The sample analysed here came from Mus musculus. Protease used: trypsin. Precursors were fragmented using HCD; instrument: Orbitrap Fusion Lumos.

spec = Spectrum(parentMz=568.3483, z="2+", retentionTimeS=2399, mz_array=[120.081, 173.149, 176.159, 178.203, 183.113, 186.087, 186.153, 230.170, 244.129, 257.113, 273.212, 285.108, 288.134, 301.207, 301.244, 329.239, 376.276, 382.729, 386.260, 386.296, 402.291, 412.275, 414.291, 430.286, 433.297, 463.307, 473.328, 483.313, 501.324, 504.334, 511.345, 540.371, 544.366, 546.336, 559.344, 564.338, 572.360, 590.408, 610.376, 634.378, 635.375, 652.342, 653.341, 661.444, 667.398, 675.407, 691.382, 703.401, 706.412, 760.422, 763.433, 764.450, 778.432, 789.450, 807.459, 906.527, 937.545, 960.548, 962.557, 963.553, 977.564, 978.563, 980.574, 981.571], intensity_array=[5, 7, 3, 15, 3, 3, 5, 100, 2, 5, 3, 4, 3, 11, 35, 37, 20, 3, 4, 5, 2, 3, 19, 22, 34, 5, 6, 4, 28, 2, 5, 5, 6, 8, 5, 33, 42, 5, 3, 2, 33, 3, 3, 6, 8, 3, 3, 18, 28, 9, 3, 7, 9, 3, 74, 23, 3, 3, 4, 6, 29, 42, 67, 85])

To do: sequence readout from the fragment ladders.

A precursor at m/z 568.3483 with charge 2+ means a neutral mass of 1134.682 Da.

y ions: C-terminus first, starting mass water plus a proton (19.018):
y1 376.276: +357.258 = K(+229.16)
y2 433.297: +57.021 = G
y3 564.338: +131.041 = M
y4 635.375: +71.037 = A
y5 706.412: +71.037 = A
y6 807.459: +101.047 = T
Intact peptide (MH+) less the final y ion: 328.23 = V with the terminal +229.16

b fragments, read from the N-terminus, starting with one proton (1.007):
b1 329.239: +328.232 = V with the terminal +229.16
b2 430.286: +101.047 = T
b3 501.324: +71.038 = A
b4 572.360: +71.036 = A
b5 703.401: +131.041 = M
b6 760.422: +57.021 = G
How far from the last b ion to MH+ minus water? 357.26 = K(+229.16)

Peptide: (tmt)-VTAAMGK(tmt) | calculated mass: 1134.684 Da.

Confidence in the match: 99%
Fragment assignments: 376.276 [y(1)]; 433.297 [y(2)]; 564.338 [y(3)]; 635.375 [y(4)]; 706.412 [y(5)]; 807.459 [y(6)]; 329.239 [b(1)]; 430.286 [b(2)]; 501.324 [b(3)]; 572.360 [b(4)]; 703.401 [b(5)]; 760.422 [b(6)]; 789.450 [y(6)-H2O]; 412.275 [b(2)-H2O]; 483.313 [b(3)-H2O]; 301.244 [a(1)]; 402.291 [a(2)]; 473.328 [a(3)]; 544.366 [a(4)]; 675.407 [a(5)]; 559.344 [parent-H2O++]; 244.129 [int TAA]; 230.170 [cleaved tag]